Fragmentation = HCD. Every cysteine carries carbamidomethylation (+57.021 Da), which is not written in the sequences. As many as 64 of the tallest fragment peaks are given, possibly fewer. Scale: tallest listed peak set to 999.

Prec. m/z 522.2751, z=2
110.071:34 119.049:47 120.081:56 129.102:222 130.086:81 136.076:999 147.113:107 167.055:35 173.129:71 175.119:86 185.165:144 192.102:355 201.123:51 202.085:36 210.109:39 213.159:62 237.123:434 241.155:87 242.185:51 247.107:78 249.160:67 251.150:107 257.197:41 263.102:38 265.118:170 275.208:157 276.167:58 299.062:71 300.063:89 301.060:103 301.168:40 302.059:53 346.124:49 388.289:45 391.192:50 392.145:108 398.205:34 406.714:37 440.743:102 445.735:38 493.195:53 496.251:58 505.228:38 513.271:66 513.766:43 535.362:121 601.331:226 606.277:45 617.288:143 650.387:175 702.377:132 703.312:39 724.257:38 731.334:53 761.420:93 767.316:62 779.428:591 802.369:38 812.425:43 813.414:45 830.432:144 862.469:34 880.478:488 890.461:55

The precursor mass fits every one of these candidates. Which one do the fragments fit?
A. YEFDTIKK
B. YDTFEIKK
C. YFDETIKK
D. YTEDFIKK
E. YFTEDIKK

D fits best. The counts of b and y ions that match are 5 for A, 5 for B, 5 for C, 9 for D and 5 for E.

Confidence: secure
Fragment ions: y1 147.113, y2 275.208, y3 388.289, y4 535.362, y5 650.387, y6 779.428, y7 880.478, y7²⁺ 440.743, b2 265.118, y1-H2O 129.102, y1-NH3 130.086, y2-H2O 257.197, y6-H2O 761.420, y7-H2O 862.469, b2-H2O 247.107, a2 237.123, precursor-H2O²⁺ 513.271, precursor-NH3²⁺ 513.766, int. IK 242.185, int. DF 263.102, int. TED 346.124, int. EDF 392.145, int. TEDF 493.195, int. EDFI 505.228, F immonium 120.081, Y immonium 136.076